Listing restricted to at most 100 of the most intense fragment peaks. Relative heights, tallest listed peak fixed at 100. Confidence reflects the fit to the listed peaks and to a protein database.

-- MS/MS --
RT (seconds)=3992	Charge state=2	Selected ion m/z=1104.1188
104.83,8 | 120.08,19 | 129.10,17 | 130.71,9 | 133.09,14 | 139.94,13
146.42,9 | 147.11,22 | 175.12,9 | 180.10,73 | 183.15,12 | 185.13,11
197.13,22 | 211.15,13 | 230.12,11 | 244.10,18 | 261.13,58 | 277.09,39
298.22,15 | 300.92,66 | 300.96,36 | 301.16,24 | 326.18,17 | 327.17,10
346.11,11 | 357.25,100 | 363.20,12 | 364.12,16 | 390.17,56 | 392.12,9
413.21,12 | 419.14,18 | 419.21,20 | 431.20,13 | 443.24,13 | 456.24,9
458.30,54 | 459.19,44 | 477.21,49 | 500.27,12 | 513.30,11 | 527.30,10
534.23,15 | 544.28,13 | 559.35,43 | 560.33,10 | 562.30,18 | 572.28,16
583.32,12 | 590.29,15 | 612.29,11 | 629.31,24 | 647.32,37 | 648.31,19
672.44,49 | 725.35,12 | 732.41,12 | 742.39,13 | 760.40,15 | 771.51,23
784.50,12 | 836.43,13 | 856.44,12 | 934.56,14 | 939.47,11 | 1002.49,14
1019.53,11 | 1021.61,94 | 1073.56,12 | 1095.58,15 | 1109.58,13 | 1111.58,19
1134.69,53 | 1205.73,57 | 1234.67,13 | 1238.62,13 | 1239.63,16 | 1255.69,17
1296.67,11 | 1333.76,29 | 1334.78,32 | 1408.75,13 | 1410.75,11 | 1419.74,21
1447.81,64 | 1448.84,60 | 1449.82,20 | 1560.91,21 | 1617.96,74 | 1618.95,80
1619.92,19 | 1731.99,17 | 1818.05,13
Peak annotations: {"147.11": "y1", "357.25": "y3", "458.30": "y4", "559.35": "y5", "672.44": "y6", "771.51": "y7", "934.56": "y8", "1021.61": "y9", "1134.69": "y10", "1205.73": "y11", "1333.76": "y12", "1447.81": "y13", "1560.91": "y14", "1617.96": "y15", "1818.05": "y17", "261.13": "b2", "390.17": "b3", "477.21": "b4", "590.29": "b5", "647.32": "b6", "760.40": "b7", "1002.49": "b9", "129.10": "y1-H2O", "197.13": "b2-CH4SO", "326.18": "b3-CH4SO", "459.19": "b4-H2O", "572.28": "b5-H2O", "583.32": "b6-CH4SO", "629.31": "b6-H2O", "742.39": "b7-H2O", "856.44": "b8-H2O", "732.41": "a7", "183.15": "PL-CO internal", "185.13": "AI internal", "211.15": "PL internal", "277.09": "M[+15.9949]E internal", "346.11": "M[+15.9949]ES-H2O internal", "364.12": "M[+15.9949]ES internal", "1334.78": "y12 iso1", "1618.95": "y15 iso1"}
Leading candidate: IM[+15.9949]ESLGLNQAISYVLTTPLK
Match probability: 99%
PTMs: oxidation on M2; Calculated monoisotopic mass: 2206.1919 Da; Share of listed intensity explained: 60%; Backbone bonds with an ion: 17 of 19; Protein: Phenylalanine--tRNA ligase beta subunit (pheT, A0AB35FXQ7); Species: Leuconostoc gelidum; Residues whose order the peaks leave open: I1-M2, P18-L19

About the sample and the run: The sample: material: bacterial cells; medium: meat simulation medium; time: exponential growth phase. Digestion was done with trypsin. Instrument: Q Exactive HF-X (fragmentation by HCD).